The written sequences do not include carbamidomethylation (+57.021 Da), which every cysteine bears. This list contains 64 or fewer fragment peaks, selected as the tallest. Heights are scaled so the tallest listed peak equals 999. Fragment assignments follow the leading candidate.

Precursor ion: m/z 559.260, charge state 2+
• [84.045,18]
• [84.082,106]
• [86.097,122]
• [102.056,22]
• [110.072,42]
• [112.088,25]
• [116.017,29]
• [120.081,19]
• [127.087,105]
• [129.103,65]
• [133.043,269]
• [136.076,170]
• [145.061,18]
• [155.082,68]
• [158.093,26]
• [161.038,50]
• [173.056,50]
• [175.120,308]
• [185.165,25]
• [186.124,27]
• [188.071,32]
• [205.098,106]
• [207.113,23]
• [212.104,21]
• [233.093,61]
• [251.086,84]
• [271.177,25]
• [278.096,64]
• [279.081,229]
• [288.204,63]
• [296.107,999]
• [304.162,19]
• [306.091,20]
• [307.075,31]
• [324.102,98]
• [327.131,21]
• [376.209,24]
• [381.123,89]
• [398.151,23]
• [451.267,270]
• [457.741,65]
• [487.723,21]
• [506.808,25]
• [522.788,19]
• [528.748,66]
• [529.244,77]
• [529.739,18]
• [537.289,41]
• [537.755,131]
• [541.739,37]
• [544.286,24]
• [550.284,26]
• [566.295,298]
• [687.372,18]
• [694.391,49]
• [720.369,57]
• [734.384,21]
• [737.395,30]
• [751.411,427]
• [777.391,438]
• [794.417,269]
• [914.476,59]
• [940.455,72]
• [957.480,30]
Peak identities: {"175.120": "y1", "288.204": "y2", "451.267": "y3", "566.295": "y4", "737.395": "y5", "794.417": "y6", "957.480": "y7", "324.102": "b2", "381.123": "b3", "158.093": "y1-NH3", "271.177": "y2-NH3", "720.369": "y5-NH3", "777.391": "y6-NH3", "940.455": "y7-NH3", "306.091": "b2-H2O", "133.043": "a1", "296.107": "a2", "86.097": "immonium L/I", "112.088": "immonium R-NH3", "136.076": "immonium Y"}
Interpretation: CYGK(carb)DYIR
Certainty: 0.90
PTMs: carbamylation on K4
Elemental formula: C48H72N14O15S
Calculated monoisotopic mass: 1116.5022 Da
Share of listed intensity explained: 59%
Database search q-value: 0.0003
Measured neutral mass: 1116.505 Da
Order not shown by the fragments: none

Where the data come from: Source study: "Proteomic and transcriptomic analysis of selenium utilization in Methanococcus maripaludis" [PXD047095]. Biological source: Methanococcus maripaludis. Cleaved with trypsin. Acquired on Q Exactive with HCD.